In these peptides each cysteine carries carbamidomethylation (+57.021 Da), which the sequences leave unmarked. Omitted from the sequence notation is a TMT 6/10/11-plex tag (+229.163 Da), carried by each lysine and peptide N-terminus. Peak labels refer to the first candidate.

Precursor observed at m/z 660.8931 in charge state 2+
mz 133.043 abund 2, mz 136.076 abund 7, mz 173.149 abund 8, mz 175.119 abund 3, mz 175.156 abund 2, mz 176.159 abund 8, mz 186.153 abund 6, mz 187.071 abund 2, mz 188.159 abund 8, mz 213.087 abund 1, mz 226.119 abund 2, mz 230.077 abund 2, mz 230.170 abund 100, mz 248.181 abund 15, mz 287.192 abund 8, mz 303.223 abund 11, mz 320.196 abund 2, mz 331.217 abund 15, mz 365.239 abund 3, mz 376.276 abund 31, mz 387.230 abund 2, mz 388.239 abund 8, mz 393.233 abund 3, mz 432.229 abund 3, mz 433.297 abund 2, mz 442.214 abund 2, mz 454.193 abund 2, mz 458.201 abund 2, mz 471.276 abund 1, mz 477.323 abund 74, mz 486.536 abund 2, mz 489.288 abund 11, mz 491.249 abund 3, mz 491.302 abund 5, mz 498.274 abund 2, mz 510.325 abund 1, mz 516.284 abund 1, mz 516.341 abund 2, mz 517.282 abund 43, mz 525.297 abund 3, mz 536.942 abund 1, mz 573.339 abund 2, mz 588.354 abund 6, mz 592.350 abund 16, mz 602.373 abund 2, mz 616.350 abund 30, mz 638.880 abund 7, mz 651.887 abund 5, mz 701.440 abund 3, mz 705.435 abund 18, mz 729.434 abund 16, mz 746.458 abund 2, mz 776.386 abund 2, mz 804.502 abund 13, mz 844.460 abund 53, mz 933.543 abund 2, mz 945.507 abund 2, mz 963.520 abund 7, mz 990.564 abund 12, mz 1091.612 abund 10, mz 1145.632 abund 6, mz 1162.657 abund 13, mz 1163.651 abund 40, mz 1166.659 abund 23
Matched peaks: {"y1 +K": 376.276, "y2 +T": 477.323, "y3 +D": 592.350, "y4 +L": 705.435, "y5 +V": 804.502, "y6 +E": 933.543, "y7 +G": 990.564, "b1 +T": 331.217, "b2 +G": 388.239, "b3 +E": 517.282, "b4 +V": 616.350, "b5 +L": 729.434, "b6 +D": 844.460, "b7 +T": 945.507, "a1": 303.223, "a3": 489.288, "a4": 588.354, "a5": 701.440, "parent-H2O^2+": 651.887, "GE internal": 187.071, "intact tag": 230.170}
Assignment: TGEVLDTK
ID confidence: confident, 99%
Modified residues: only the fixed ones | Monoisotopic mass: 1319.7702 Da | Measured neutral mass: 1319.772 Da

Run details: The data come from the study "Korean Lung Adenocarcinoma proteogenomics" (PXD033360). Source organism: Homo sapiens. Conditions of this sample: material: lung tissue; clinical group: never-smoker lung adenocarcinoma without EGFR or ALK alteration; extract: tryptic peptides, high-pH reversed-phase fraction, global proteome; fraction: 8. Peptides were produced with trypsin as the protease. MS instrument: Q Exactive | fragmentation: HCD.